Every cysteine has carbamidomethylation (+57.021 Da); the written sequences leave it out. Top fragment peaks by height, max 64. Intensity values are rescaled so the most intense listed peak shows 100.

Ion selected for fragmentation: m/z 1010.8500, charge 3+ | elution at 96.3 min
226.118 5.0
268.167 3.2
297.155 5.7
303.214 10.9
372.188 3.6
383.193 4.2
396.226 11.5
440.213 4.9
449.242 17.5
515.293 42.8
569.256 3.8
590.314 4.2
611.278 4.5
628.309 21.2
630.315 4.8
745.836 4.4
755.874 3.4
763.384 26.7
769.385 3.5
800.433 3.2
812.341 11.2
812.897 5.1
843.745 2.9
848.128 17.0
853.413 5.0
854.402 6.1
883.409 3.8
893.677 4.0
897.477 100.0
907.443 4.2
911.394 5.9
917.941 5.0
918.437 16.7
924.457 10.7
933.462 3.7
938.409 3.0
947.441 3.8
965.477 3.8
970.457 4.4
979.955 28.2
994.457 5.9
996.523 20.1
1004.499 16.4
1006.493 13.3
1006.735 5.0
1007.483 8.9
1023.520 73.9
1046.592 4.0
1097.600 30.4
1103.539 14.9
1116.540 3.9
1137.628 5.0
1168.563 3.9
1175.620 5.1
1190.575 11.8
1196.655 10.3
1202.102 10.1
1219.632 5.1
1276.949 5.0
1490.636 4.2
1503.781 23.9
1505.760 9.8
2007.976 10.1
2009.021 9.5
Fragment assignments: 226.118 (b2-H2O); 268.167 (internal AVP); 297.155 (b3-H2O); 303.214 (y2); 383.193 (internal PGLD); 396.226 (internal PQAV); 440.213 (internal PVAGD); 449.242 (y8²⁺); 515.293 (y4); 569.256 (internal PVAGDE); 590.314 (y11-NH3²⁺); 611.278 (b6-NH3); 628.309 (b6); 630.315 (y5); 800.433 (y7); 853.413 (b8); 897.477 (y8); 907.443 (b9-NH3); 917.941 (b18²⁺); 924.457 (b9); 1004.499 (y19²⁺); 1006.493 (b10-NH3); 1023.520 (b10); 1097.600 (y10); 1103.539 (b11-NH3); 1196.655 (y11); 1202.102 (y23²⁺); 1219.632 (b12); 2007.976 (y19)
Putative peptide: KDAQGQPQAVPVAGDENEVTVPGLDPDRK, probability 90%
Modified residues: none
Theoretical neutral mass: 3029.5054 Da
Error: +7.5 ppm
Backbone bonds with an ion: 12 of 28
Protein's organism: Homo sapiens

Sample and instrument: The sample comes from Homo sapiens. Sample conditions: material: saphenous vein tissue; clinical group: varicose vein; extract: 4 M guanidine hydrochloride extract. Fragmentation = HCD.